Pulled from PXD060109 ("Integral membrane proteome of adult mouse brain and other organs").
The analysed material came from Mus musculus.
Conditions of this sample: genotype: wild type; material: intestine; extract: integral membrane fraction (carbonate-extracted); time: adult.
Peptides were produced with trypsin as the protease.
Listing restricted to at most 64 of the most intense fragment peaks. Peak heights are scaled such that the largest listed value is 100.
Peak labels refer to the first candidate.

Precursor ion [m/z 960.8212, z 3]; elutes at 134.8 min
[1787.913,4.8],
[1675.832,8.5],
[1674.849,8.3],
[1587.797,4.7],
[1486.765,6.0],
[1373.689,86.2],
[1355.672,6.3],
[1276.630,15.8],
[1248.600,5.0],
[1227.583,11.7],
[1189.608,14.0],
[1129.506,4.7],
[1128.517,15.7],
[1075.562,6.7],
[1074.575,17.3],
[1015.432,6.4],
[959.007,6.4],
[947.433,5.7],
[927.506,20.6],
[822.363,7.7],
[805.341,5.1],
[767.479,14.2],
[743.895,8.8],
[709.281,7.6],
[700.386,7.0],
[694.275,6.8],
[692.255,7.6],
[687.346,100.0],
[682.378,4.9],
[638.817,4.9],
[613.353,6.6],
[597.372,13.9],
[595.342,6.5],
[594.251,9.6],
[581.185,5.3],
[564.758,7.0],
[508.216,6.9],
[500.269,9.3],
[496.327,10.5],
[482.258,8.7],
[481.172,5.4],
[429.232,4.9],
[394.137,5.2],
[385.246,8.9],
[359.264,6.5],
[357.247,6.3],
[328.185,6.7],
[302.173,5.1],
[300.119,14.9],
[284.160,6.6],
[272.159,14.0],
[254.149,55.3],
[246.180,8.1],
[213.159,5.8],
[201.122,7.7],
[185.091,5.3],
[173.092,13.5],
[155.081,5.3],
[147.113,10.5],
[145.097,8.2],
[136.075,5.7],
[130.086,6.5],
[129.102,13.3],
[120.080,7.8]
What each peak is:
y1: 147.113
y2: 246.180
y3: 359.264
y4: 496.327
y5: 597.372
y7: 767.479
y8: 927.506
y9: 1074.575
y10: 1189.608
y11: 1276.630
y11++: 638.817
y12: 1373.689
y12++: 687.346
y13: 1486.765
y13++: 743.895
y14: 1587.797
y15: 1674.849
y16: 1787.913
y22++: 1248.600
b2: 173.092
b3: 272.159
b4: 385.246
b5: 500.269
b6: 613.353
b7: 700.386
y1-H2O: 129.102
y1-NH3: 130.086
y12-H2O: 1355.672
b2-H2O: 155.081
b3-H2O: 254.149
b5-H2O: 482.258
b6-H2O: 595.342
b7-H2O: 682.378
a2: 145.097
a4: 357.247
internal PS: 185.091
internal TV: 201.122
internal VL: 213.159
internal LST-H2O: 284.160
internal PSD: 300.119
internal LST: 302.173
internal VLD: 328.185
internal C(+47.98)NK: 394.137
internal TVLD: 429.232
internal SC(+47.98)NK: 481.172
imm F: 120.080
Candidate sequences: {"ATVLDLSC(+47.98)NKLSTLPSDFC(+57.02)GLTHLVK": "fair, 75%", "other": "speculative, 25%"}